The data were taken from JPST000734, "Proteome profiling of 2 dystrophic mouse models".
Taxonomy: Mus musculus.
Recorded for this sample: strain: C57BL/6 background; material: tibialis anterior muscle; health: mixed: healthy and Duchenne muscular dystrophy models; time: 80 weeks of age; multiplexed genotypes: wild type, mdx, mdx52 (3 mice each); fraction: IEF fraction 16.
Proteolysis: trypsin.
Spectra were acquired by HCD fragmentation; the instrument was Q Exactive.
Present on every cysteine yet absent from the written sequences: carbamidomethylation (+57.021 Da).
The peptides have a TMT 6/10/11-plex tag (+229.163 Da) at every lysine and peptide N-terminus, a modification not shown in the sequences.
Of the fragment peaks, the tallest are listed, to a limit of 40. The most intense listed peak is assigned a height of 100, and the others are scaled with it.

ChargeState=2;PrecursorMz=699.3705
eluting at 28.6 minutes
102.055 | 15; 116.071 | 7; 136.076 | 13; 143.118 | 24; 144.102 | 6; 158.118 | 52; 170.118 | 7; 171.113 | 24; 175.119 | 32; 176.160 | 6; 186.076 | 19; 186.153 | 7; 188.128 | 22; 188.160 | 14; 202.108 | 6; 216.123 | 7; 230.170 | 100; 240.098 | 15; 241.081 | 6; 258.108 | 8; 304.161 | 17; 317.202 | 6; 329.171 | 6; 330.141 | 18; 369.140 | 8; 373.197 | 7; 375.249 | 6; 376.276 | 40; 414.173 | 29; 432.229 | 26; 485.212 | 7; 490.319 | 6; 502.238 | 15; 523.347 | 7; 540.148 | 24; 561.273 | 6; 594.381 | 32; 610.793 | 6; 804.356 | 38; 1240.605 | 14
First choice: SDEQDAFK
Certainty: 99%
Lower-ranked matches: none
Chemical formula: C55[13C]8H98N12[15N]2O21
Calculated mass: 1396.7240 Da
Precursor mass error: +1.7 ppm
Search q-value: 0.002
From protein: procollagen-proline 4-dioxygenase (P4ha2, Q5SX75)
Order not shown by the fragments: Q4-D5
Ion assignments:
102.055  E immonium
230.170  tag ion
317.202  b1
376.276  y1
432.229  b2
523.347  y2
561.273  b3
594.381  y3
804.356  b5